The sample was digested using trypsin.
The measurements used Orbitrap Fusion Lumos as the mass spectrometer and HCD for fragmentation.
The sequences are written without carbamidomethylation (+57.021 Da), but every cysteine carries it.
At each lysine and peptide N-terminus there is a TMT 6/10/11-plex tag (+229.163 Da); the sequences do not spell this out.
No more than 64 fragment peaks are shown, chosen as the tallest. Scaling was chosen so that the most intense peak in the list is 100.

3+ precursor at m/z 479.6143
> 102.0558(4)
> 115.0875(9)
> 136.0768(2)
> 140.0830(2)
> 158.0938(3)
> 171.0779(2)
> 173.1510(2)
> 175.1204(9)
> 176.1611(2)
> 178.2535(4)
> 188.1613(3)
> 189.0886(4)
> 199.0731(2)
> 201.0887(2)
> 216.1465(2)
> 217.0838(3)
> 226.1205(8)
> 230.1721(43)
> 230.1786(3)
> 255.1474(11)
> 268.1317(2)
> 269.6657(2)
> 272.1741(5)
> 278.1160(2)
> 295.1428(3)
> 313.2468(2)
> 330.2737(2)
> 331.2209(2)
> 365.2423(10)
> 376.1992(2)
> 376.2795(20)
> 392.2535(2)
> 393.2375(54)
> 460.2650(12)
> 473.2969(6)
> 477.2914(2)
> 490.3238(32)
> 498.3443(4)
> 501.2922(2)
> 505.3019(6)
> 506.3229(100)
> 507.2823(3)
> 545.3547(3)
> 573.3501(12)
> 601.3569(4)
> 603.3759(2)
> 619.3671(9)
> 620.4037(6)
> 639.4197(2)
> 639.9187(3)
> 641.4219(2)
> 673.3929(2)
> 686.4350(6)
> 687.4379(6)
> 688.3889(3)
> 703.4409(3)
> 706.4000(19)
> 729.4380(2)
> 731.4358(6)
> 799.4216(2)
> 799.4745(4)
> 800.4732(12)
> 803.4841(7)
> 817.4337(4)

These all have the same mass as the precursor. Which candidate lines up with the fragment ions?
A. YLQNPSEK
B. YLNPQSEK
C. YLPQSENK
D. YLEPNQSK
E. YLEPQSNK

Answer: C (YLPQSENK).

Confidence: secure
Marked peaks:
immonium E 102.0558
immonium Y 136.0768
internal SE-CO 189.0886
internal SE-H2O 199.0731
internal SE 217.0838
internal PQ 226.1205
whole tag 230.1721
a(1)+ 365.2423
y(1)+ 376.2795
b(1)+ 393.2375
y(2)-NH3+ 473.2969
y(2)+ 490.3238
b(2)+ 506.3229
y(3)-H2O+ 601.3569
b(3)+ 603.3759
y(3)+ 619.3671
y(4)-H2O+ 688.3889
a(4)+ 703.4409
y(4)+ 706.4000
b(4)+ 731.4358
y(5)-NH3+ 817.4337